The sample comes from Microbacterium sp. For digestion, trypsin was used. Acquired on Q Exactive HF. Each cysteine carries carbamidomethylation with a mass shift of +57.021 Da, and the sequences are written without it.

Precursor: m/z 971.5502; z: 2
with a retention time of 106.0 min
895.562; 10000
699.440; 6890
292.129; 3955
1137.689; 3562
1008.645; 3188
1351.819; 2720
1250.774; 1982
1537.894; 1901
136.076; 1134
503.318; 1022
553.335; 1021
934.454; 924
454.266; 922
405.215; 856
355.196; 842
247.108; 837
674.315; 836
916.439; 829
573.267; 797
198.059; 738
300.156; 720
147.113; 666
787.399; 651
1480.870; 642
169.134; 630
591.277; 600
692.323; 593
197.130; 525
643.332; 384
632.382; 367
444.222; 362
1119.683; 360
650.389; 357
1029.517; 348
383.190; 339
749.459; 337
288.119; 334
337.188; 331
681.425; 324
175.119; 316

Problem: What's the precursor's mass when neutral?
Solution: It is 1941.086 Da, since (m/z − 1.00728) × 2 gives that value.

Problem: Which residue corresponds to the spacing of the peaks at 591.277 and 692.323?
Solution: Delta = 101.046; match: threonine (T) (residue mass 101.048).

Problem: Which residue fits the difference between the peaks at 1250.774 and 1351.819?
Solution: Difference 101.045, in line with threonine (T) (residue mass 101.048).

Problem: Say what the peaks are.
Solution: y1 +K (147.113), y5 (503.318), y7 +PV (699.440), y9 +PV (895.562), y10 +L (1008.645), y11 +E (1137.689), y12 +L (1250.774), y13 +T (1351.819), y14 +E (1480.870), y15 +G (1537.894), b3 +SGF (292.129), b4 +L (405.215), b6 +GE (591.277), b7 +T (692.323), b9 +LE (934.454), y7-H2O (681.425), y11-H2O (1119.683), b5-H2O (444.222), b6-H2O (573.267), b7-H2O (674.315), b8-H2O (787.399), b9-H2O (916.439), b10-H2O (1029.517), int(PV-CO) (169.134), int(PV) (197.130), int(GET) (288.119), int(LGE) (300.156), int(PVGT) (355.196), int(PVGTV) (454.266), int(PVGTVV) (553.335)

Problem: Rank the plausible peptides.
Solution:
1. SGFLGETLELPVPVGTVVK (confident, 99%)

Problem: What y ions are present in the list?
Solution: y1, y5, y7, y9, y10, y11, y12, y13, y14 and y15.

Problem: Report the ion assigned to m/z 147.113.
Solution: For m/z 147.113, the assignment is y1: the last residue (K), charge 1+.

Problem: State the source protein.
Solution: GTPase Obg (obgE, A0AAJ5VDY9, Microbacterium maritypicum), residues 80 to 98; number of other genes with the same peptide: 1.